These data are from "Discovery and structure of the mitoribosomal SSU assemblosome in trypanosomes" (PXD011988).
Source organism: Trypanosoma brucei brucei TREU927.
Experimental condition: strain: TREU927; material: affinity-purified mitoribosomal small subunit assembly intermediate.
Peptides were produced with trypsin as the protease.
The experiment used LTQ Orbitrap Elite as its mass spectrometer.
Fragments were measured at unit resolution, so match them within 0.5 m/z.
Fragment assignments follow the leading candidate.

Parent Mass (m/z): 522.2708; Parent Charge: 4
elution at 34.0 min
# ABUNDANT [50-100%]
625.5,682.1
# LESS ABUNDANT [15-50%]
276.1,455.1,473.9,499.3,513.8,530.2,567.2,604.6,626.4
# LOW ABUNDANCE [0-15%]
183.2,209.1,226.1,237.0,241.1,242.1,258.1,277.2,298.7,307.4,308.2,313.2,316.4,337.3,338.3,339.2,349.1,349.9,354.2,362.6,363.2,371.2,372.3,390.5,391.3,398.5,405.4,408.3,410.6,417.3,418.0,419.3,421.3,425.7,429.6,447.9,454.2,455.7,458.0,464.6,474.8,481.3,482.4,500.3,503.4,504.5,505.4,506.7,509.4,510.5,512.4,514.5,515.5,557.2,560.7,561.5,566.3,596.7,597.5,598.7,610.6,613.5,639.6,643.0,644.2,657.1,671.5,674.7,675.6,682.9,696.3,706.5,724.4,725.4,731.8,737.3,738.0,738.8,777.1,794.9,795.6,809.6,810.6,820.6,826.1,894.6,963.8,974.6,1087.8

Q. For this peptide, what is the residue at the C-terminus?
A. It is arginine (R).

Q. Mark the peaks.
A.
276.1: y2
371.2: b3
372.3: b3 iso1
391.3: y3
417.3: y11^3
455.1: y12^3
473.9: y8^2
499.3: b4
500.3: b4 iso1
530.2: y14^3
596.7: y10^2
604.6: b16^3 or y16-18^3
625.5: y11^2 or y5
682.1: y12^2
724.4: b6
725.4: b6 iso1
794.9: y14^2
894.6: b8

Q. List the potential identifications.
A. C[Carbamidomethyl]PIQPQLGFVHALPHDTR - 99%

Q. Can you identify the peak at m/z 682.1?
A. That's y12^2 at m/z 682.1, in other words the last 12 residues (LGFVHALPHDTR), charge 2+.